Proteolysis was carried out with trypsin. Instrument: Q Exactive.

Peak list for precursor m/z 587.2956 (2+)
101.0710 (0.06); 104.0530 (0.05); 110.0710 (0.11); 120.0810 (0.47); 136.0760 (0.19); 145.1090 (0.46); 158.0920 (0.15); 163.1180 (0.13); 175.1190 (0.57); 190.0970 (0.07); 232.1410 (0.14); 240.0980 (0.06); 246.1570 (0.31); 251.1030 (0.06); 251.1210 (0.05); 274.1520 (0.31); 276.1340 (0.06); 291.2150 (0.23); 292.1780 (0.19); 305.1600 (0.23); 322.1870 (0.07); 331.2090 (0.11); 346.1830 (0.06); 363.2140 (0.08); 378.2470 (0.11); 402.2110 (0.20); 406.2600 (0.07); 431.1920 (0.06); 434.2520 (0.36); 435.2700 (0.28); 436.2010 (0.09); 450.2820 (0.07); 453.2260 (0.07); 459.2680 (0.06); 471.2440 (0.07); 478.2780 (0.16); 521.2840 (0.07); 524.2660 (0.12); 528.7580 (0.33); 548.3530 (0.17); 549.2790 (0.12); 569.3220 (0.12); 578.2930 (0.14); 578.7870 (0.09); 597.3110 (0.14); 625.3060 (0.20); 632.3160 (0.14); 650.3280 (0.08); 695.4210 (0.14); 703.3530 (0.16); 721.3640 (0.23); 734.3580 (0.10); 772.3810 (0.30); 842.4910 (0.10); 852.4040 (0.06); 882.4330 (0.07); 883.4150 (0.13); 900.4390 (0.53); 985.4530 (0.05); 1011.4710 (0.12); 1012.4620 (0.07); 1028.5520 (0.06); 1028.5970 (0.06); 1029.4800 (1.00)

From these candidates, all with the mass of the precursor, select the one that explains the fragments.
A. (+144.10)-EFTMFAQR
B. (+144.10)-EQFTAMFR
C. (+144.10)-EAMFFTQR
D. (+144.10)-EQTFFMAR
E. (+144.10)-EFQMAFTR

Candidate B. Counting the matched b and y ions gives 4 for A, 12 for B, 3 for C, 8 for D and 5 for E.

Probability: 99%
What each peak is: imm(Q) = 101.0710, imm(M) = 104.0530, imm(F) = 120.0810, whole tag = 145.1090, y1-NH3 = 158.0920, y1 = 175.1190, a1 = 246.1570, b1 = 274.1520, int. QF = 276.1340, y2-NH3 = 305.1600, y2 = 322.1870, b2 = 402.2110, y3-NH3 = 436.2010, y3 = 453.2260, a3 = 521.2840, y4 = 524.2660, b3 = 549.2790, precursor-H2O^2+ = 578.2930, precursor-NH3^2+ = 578.7870, b4-H2O = 632.3160, b4 = 650.3280, b5-H2O = 703.3530, b5 = 721.3640, y6 = 772.3810, b6 = 852.4040, y7-H2O = 882.4330, y7-NH3 = 883.4150, y7 = 900.4390